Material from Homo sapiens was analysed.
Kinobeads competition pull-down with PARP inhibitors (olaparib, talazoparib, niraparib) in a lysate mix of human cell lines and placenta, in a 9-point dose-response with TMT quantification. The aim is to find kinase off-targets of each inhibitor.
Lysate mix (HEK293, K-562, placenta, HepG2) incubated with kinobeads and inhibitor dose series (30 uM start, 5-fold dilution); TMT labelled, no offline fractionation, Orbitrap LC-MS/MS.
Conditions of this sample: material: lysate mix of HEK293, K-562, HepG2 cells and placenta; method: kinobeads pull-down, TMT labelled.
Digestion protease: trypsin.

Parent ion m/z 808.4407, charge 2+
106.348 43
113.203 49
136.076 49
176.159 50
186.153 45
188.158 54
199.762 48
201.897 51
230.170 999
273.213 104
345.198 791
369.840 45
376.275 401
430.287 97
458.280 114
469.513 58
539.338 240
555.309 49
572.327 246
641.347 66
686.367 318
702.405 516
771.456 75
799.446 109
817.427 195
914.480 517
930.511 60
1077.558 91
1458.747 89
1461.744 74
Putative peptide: [TMT6plex]-DINNIDYYK[TMT6plex], probability 99%
Molecular formula: C68[13C]8H116N14[15N]2O22
Calculated monoisotopic mass: 1614.8659 Da
Error: +0.6 ppm
Bonds covered: 8 of 8
Protein: Fibroblast growth factor receptor 2 (FGFR2, P21802)
Species: Homo sapiens
Observed mass: 1614.867 Da
Fragment assignments:
ion	m/z
y1	376.275
y2	539.338
y3	702.405
y4	817.427
y5	930.511
b1	345.198
b2	458.280
b3	572.327
b4	686.367
b5	799.446
b6	914.480
b7	1077.558
a2	430.287
a5	771.456
immonium Y	136.076
intact tag	230.170